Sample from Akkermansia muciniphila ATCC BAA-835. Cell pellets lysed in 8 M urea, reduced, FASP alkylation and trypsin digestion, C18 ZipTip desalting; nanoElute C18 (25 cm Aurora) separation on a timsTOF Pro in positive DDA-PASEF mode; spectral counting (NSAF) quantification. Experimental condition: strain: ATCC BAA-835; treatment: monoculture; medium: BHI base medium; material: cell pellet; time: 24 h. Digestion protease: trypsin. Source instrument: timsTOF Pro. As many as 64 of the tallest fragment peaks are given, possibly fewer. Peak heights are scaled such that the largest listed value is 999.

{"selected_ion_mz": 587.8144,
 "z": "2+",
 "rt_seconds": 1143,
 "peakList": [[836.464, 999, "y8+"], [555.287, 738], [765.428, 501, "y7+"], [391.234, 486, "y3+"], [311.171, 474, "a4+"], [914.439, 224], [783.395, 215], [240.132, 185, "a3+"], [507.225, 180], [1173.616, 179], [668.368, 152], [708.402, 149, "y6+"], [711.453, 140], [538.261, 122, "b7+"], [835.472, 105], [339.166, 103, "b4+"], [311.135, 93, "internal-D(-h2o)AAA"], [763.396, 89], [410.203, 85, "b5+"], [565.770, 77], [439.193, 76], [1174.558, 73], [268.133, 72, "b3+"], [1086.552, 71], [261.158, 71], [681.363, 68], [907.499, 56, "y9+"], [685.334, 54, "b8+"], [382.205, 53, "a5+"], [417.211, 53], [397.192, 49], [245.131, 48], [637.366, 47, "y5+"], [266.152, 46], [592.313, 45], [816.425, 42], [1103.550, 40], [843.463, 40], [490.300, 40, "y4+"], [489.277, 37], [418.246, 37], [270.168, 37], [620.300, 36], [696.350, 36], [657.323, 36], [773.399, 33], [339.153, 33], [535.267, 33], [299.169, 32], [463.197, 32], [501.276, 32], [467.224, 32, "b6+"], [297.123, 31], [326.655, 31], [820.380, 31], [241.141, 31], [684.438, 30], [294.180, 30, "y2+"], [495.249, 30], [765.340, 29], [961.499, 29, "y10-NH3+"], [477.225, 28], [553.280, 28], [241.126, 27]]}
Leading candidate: VD(-h2o)AAAGAFVPFK
Conf.: 85%
Modified residues: dehydration on D2
Chemical formula: C57H83N13O14
Monoisotopic mass: 1173.6182 Da
Precursor mass error: -3.4 ppm
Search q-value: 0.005
Protein match: Cell division protein FtsA (Amuc_1101, B2UR42)
Protein positions: 568-579